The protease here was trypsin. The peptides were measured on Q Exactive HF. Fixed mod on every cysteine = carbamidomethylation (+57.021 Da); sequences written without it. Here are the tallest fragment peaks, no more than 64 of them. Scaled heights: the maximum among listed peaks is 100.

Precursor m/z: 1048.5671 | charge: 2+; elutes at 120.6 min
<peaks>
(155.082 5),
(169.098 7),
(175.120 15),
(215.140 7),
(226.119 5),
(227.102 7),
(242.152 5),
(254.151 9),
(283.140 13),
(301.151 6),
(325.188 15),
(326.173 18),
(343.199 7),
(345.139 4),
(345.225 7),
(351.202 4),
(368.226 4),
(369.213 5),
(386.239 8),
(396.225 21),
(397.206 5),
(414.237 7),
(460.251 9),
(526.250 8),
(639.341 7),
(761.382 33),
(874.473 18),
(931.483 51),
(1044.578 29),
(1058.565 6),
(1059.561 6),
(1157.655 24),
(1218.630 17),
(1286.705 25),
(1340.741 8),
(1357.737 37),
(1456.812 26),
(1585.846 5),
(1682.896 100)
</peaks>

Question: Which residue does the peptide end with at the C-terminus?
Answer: Arginine (R)

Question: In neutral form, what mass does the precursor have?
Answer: In daltons, 2095.120, from (m/z − 1.00728) × 2.

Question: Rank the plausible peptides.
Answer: AGLTAPEVAELLGISVDDVAR, high

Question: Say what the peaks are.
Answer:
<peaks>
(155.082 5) n/a,
(169.098 7) int(AP),
(175.120 15) y1,
(215.140 7) int(LT),
(226.119 5) n/a,
(227.102 7) int(PE),
(242.152 5) b3,
(254.151 9) n/a,
(283.140 13) n/a,
(301.151 6) n/a,
(325.188 15) b4-H2O,
(326.173 18) int(PEV),
(343.199 7) b4,
(345.139 4) n/a,
(345.225 7) y3,
(351.202 4) n/a,
(368.226 4) n/a,
(369.213 5) n/a,
(386.239 8) a5,
(396.225 21) b5-H2O,
(397.206 5) n/a,
(414.237 7) b5,
(460.251 9) y4,
(526.250 8) int(PEVAE),
(639.341 7) int(PEVAEL),
(761.382 33) y7,
(874.473 18) y8,
(931.483 51) y9,
(1044.578 29) y10,
(1058.565 6) n/a,
(1059.561 6) n/a,
(1157.655 24) y11,
(1218.630 17) n/a,
(1286.705 25) y12,
(1340.741 8) n/a,
(1357.737 37) y13,
(1456.812 26) y14,
(1585.846 5) y15,
(1682.896 100) y16
</peaks>

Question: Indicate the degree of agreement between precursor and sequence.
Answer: A theoretical m/z of 1048.5653 puts the error at +1.7 ppm.

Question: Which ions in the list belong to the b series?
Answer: b3, b4 and b5.